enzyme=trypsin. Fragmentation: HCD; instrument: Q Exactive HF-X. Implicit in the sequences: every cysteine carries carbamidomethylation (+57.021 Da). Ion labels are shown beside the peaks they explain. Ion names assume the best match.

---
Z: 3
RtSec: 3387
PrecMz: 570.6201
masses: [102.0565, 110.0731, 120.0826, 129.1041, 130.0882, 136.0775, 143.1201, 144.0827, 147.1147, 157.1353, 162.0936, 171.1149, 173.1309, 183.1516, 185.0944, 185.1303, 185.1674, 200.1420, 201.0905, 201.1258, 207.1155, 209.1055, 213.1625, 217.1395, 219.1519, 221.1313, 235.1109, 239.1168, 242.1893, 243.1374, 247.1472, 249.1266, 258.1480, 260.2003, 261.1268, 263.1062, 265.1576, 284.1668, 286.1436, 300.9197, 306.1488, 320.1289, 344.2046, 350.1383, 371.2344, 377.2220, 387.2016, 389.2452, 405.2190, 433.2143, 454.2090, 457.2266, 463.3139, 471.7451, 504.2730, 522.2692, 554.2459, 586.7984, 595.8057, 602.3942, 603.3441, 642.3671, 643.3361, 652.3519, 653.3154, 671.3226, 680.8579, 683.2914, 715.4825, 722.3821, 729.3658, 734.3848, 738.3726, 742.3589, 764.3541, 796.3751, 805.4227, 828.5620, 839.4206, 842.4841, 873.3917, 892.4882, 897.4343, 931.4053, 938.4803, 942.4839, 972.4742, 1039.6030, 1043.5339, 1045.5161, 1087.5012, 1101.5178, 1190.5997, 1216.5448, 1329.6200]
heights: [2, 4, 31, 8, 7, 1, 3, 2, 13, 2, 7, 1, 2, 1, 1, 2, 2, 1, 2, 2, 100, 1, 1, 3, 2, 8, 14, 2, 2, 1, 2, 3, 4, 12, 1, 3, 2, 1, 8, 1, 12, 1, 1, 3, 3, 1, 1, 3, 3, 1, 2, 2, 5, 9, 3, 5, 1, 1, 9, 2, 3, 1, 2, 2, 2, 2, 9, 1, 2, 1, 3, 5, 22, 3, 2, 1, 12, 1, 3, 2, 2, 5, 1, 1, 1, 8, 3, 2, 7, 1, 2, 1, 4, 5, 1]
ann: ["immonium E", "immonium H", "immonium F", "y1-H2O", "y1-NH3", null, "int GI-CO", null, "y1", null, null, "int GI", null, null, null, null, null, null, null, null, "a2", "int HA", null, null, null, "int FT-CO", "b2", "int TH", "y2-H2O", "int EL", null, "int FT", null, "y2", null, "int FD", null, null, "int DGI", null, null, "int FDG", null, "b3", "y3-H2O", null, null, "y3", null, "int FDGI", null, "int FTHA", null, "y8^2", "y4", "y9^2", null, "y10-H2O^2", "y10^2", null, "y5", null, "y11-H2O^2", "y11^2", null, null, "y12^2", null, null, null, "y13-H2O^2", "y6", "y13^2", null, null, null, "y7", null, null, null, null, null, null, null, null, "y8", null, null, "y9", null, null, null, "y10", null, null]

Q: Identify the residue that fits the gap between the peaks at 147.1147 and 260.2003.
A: The step is 113.0856; leucine or isoleucine (L/I) has residue mass 113.0841 and matches it.

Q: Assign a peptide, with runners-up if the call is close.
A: {"SFDGIFTHAMVDELK": "99%"}